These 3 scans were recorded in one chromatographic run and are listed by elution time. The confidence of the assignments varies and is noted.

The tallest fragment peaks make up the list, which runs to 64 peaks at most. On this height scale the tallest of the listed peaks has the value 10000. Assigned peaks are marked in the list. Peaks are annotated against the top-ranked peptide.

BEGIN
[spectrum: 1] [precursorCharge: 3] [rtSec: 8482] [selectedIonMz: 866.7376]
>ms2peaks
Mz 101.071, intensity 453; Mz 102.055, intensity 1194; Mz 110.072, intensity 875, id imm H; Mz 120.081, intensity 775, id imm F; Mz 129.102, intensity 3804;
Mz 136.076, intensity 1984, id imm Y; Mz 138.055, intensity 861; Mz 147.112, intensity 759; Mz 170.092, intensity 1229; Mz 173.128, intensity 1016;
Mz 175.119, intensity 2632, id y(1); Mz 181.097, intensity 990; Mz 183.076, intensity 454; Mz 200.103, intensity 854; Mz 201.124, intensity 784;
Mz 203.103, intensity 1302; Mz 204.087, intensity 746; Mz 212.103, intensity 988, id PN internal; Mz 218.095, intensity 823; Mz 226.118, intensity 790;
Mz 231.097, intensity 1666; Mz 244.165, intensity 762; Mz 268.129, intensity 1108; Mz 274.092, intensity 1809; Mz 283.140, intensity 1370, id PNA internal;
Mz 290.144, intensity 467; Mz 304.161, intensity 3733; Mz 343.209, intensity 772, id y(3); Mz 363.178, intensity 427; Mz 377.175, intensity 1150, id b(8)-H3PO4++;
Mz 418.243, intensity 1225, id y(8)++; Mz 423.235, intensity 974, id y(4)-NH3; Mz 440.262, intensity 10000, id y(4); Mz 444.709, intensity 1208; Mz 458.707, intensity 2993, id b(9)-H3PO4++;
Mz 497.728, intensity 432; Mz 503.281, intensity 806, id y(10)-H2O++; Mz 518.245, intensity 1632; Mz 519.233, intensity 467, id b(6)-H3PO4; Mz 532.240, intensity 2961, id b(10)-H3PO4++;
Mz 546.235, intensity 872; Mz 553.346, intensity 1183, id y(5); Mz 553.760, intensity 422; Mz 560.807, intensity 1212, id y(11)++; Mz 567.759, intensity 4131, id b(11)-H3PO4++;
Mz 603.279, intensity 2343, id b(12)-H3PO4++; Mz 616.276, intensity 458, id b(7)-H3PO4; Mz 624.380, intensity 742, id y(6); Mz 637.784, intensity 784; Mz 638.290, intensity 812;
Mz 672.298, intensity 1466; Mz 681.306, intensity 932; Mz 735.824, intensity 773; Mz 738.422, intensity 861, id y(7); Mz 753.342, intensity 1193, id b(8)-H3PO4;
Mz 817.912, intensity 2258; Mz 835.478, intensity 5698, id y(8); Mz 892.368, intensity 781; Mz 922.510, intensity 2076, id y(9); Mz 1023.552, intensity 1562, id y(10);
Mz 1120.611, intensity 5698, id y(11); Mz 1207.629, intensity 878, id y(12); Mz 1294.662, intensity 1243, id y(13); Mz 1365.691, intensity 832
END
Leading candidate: ASPGHS[Phospho]PHYFAASSPTSPNALPPAR at M+1
Probability correct: 0.65
Lower-ranked matches: AS[Phospho]PGHSPHYFAASSPTSPNALPPAR at M+1 [0.35]
The doubt is over which residue is modified.
Protein's organism: Homo sapiens

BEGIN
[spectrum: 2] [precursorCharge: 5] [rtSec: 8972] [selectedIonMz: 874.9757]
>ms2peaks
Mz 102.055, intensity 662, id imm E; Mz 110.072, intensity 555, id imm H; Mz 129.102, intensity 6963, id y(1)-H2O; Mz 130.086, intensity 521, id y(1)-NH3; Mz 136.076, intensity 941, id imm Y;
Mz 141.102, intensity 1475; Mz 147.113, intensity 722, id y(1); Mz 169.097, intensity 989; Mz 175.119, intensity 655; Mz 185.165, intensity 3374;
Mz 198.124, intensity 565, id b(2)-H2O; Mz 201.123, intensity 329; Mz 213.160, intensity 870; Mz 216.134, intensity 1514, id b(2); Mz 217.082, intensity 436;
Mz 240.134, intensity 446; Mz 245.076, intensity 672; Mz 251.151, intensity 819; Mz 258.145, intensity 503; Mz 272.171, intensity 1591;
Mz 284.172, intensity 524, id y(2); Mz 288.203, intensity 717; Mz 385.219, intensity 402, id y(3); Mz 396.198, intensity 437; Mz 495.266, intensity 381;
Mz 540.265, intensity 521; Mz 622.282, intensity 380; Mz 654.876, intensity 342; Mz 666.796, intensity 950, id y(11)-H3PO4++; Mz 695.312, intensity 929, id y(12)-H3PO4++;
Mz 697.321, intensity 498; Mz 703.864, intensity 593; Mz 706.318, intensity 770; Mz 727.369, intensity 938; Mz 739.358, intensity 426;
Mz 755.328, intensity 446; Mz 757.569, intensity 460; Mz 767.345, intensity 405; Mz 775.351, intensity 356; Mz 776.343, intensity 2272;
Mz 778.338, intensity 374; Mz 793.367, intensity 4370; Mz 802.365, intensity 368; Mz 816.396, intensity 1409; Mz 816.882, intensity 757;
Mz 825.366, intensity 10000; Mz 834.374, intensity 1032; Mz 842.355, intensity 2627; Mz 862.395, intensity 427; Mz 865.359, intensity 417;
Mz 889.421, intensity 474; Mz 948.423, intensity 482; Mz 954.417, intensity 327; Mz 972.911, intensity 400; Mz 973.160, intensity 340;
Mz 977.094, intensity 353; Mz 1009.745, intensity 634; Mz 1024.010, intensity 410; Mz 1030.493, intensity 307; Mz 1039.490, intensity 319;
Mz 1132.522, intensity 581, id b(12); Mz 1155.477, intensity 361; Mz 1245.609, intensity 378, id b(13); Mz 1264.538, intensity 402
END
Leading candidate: SKPAPSESAGYGIPLKDGDEKT[Phospho]DEEAEGPYS[Phospho]DNEM[Oxidation]LTHK at M+2
Probability correct: 0.40

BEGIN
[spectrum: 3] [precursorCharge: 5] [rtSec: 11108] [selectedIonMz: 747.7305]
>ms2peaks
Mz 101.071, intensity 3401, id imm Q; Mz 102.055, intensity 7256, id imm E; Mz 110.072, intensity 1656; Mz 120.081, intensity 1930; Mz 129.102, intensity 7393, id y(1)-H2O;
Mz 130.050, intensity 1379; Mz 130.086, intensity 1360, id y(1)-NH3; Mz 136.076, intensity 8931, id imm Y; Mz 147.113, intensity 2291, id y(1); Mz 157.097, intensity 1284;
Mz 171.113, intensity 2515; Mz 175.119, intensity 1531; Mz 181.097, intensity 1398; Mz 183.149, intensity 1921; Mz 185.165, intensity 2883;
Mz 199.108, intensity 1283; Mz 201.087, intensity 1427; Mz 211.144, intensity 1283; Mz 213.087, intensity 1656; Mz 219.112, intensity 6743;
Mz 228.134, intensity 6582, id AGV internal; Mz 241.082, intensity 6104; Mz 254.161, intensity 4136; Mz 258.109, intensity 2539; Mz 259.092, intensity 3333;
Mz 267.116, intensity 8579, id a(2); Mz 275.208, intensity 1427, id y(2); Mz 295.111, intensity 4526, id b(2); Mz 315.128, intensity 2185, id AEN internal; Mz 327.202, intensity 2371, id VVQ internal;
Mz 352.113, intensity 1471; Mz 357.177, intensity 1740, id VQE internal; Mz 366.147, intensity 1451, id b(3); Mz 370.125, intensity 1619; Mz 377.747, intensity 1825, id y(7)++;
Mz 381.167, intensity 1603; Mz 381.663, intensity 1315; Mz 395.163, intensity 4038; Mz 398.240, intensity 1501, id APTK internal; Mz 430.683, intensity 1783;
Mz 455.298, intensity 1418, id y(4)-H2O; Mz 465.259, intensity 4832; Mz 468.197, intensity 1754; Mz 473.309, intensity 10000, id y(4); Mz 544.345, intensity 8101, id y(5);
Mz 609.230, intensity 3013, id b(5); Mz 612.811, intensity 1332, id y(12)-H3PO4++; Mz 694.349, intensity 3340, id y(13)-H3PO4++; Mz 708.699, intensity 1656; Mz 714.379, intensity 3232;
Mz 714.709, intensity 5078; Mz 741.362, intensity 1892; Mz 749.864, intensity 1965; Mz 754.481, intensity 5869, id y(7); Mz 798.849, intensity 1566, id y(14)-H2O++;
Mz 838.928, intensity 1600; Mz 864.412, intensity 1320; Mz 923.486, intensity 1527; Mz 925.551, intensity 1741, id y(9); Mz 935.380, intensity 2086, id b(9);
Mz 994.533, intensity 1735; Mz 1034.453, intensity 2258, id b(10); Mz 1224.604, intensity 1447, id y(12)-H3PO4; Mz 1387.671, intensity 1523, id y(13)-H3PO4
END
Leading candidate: YMAENPTAGVVQEEEEDNLEYDS[Phospho]DGNPIAPTKK at M+1
Probability correct: 0.85
Matched intensity: 56% | Cleavages seen: 11 of 32 | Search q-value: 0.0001 | Protein's organism: Homo sapiens

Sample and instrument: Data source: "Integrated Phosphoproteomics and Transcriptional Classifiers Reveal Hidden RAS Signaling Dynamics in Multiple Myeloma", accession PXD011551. Sample species: Homo sapiens. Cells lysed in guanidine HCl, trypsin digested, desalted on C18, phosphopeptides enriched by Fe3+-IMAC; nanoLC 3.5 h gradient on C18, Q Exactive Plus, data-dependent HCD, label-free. Conditions of this sample: health: multiple myeloma; strain: AMO-1; extract: phosphopeptide enrichment (Fe3+-IMAC). Proteolysis was carried out with trypsin. Mass spectrometer Q Exactive Plus, fragmentation HCD.